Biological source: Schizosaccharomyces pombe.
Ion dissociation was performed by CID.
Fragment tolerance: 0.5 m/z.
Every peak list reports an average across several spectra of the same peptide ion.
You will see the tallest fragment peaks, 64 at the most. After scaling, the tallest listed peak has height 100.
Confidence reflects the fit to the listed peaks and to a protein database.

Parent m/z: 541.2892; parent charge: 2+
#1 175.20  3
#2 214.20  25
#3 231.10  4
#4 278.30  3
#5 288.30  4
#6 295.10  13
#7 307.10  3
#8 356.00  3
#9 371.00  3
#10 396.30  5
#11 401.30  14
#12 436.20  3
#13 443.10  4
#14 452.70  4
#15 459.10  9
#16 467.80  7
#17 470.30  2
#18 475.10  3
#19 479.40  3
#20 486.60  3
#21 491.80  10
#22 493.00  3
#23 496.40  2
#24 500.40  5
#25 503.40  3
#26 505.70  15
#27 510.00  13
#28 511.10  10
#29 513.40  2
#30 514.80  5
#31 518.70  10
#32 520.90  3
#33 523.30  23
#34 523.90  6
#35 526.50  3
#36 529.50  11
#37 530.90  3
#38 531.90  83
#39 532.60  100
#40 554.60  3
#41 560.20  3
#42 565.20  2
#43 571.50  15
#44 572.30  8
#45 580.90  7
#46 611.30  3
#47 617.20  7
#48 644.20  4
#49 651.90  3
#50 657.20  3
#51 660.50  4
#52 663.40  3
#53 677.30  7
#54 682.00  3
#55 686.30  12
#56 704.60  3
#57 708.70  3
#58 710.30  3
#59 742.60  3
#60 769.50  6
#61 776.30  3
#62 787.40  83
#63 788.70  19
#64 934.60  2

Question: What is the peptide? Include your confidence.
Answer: FM(ox)TDGILLR
Estimated probability: 99%

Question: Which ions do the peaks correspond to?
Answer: [(532.60, "parent-H2O++"), (787.40, "y7"), (571.50, "y5"), (401.30, "y3"), (295.10, "b2"), (686.30, "y6"), (769.50, "y7-H2O"), (396.30, "b3"), (288.30, "y2"), (663.40, "b6-H2O"), (776.30, "b7-H2O"), (175.20, "y1"), (934.60, "y8")]

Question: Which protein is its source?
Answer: Putative ATP-dependent RNA helicase PB1A10.06c (SPAPB1A10.06c, Q9HDY4), residues 497 to 505.

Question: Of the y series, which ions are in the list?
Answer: y1, y2, y3, y5, y6, y7 and y8.